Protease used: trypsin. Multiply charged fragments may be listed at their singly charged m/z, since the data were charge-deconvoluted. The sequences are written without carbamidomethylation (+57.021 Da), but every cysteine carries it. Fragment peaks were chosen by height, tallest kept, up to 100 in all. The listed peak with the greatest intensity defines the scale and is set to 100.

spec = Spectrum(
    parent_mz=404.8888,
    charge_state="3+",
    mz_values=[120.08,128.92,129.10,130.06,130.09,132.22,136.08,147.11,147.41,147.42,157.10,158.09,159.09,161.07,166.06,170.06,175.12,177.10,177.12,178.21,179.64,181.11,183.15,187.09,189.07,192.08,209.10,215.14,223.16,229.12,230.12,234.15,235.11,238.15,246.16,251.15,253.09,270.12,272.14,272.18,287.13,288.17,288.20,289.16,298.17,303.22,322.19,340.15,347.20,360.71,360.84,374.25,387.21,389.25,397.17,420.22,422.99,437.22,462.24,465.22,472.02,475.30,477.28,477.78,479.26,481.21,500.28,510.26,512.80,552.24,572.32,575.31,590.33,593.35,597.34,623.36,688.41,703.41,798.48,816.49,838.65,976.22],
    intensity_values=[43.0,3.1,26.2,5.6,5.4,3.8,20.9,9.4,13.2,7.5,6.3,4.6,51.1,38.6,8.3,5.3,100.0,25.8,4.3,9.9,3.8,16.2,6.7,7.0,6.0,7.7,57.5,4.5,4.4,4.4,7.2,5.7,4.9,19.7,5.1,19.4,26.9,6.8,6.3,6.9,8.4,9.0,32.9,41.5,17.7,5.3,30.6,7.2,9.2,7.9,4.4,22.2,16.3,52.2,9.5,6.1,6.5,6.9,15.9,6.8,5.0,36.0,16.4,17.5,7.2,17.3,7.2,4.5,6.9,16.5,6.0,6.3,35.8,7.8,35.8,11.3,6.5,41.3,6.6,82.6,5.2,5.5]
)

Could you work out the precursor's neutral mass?
Neutral mass = 3 × (m/z − 1.00728) = 1211.645 Da.

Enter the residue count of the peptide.
Number of residues: 11.

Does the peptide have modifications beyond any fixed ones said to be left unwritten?
No modification to report.

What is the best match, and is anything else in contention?
GMAHLLDTARK (99%)

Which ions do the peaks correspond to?
129.10 = y1-H2O+, 130.09 = y1-NH3+, 147.11 = y1+, 161.07 = a2+, 189.07 = b2+, 238.15 = y4++, 303.22 = y2+, 322.19 = int. AHL, 340.15 = int. MAH, 374.25 = y3+, 397.17 = b4+, 475.30 = y4+, 477.28 = y8++, 477.78 = y8++ 13C, 479.26 = int. HLLD, 512.80 = y9++, 572.32 = y5-H2O+, 590.33 = y5+, 703.41 = y6+, 798.48 = y7-H2O+, 816.49 = y7+

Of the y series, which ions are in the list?
y1, y2, y3, y4, y5, y6, y7, y8 and y9.